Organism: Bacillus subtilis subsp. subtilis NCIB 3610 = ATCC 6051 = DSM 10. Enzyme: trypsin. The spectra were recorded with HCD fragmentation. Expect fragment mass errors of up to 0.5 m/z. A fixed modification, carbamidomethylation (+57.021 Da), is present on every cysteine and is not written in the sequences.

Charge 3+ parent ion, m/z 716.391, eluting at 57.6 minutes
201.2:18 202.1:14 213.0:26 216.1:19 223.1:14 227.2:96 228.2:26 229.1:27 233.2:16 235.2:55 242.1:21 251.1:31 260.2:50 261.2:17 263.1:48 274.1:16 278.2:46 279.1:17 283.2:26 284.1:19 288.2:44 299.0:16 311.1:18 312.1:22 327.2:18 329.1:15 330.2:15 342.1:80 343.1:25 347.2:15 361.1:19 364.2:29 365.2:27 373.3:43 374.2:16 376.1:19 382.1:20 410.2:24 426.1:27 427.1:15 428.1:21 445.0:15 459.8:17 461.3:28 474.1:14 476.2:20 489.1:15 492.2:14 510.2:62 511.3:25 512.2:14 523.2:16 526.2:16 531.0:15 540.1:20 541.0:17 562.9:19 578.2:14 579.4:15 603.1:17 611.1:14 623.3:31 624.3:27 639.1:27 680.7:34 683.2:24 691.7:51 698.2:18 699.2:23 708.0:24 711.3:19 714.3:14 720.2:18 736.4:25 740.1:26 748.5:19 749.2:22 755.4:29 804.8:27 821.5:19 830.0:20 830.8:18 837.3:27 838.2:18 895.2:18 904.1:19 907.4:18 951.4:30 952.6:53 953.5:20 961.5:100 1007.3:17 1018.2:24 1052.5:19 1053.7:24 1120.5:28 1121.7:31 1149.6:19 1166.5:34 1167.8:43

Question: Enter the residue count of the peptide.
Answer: 18 amino acid residues.

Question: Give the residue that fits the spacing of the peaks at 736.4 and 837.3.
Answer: The gap is 100.9, which matches threonine (T), residue mass 101.0.

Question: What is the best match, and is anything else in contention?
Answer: LLDFYNSQNTNTLLHLLK, 99%

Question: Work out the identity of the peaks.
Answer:
b2: 227.2
y2-H2O: 242.1
y2: 260.2
b3: 342.1
y3: 373.3
y3 isotope: 374.2
b4: 489.1
y4-H2O: 492.2
y4: 510.2
y4 isotope: 511.3
y5: 623.3
y12^2: 691.7
y6: 736.4
y13^2: 748.5
b6-NH3: 749.2
y14^2: 830.0
y7: 837.3
y7 isotope: 838.2
y8: 951.4
y16^2: 961.5
y9: 1052.5
y10: 1166.5

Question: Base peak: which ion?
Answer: m/z 961.5 is y16^2: the last 16 residues (DFYNSQNTNTLLHLLK), charge 2+.

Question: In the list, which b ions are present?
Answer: b2, b3 and b4.